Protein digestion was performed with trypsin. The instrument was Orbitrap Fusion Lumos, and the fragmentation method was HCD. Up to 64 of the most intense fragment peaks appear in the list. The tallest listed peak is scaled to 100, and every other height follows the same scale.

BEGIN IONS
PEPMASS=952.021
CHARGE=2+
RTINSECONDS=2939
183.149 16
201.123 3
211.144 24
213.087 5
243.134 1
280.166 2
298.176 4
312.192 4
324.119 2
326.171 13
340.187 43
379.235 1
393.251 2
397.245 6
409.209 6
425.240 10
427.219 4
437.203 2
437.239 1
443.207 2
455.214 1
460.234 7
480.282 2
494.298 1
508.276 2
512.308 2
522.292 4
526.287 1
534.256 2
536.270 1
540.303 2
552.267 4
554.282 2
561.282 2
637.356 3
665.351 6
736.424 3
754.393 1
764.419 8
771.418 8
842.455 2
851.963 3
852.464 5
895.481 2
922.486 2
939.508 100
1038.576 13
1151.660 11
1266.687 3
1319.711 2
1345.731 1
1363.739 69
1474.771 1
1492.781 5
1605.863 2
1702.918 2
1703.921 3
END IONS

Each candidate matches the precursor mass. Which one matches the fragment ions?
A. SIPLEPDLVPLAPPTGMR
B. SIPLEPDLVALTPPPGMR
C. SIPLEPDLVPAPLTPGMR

Answer: C
Matched b and y fragment ions: 15 for A, 14 for B and 17 for C.

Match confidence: 0.99
Annotation:
| m/z | ion |
|---|---|
| 939.508 | y(9) |
| 1363.739 | y(13) |
| 340.187 | PLE internal |
| 211.144 | IP internal |
| 183.149 | IP-CO internal |
| 1038.576 | y(10) |
| 326.171 | PDL internal |
| 1151.660 | y(11) |
| 425.240 | PDLV internal |
| 771.418 | y(7) |
| 460.234 | y(4) |
| 665.351 | PLEPDL internal |
| 1492.781 | y(14) |
| 213.087 | PD internal |
| 852.464 | y(16)++ iso1 |
| 312.192 | PLT internal |
| 522.292 | b(5)-H2O |
| 298.176 | b(3) |
| 552.267 | PLEPD internal |
| 851.963 | y(16)++ |
| 1703.921 | y(16) iso1 |
| 1266.687 | y(12) |
| 637.356 | b(6) |
| 201.123 | b(2) |
| 443.207 | y(4)-NH3 |
| 1702.918 | y(16) |
| 922.486 | y(9)-NH3 |
| 842.455 | y(8) |
| 561.282 | y(5) |
| 512.308 | a(5) |
| 540.303 | b(5) |
| 1605.863 | y(15) |
| 280.166 | b(3)-H2O |
| 480.282 | PAPLT internal |
| 393.251 | b(4)-H2O |
| 379.235 | PAPL internal |
| 1474.771 | y(14)-H2O |
| 455.214 | LEPD internal |
| 437.239 | PLEP internal |
| 754.393 | y(7)-NH3 |
| 1345.731 | y(13)-H2O |
| 243.134 | LE internal |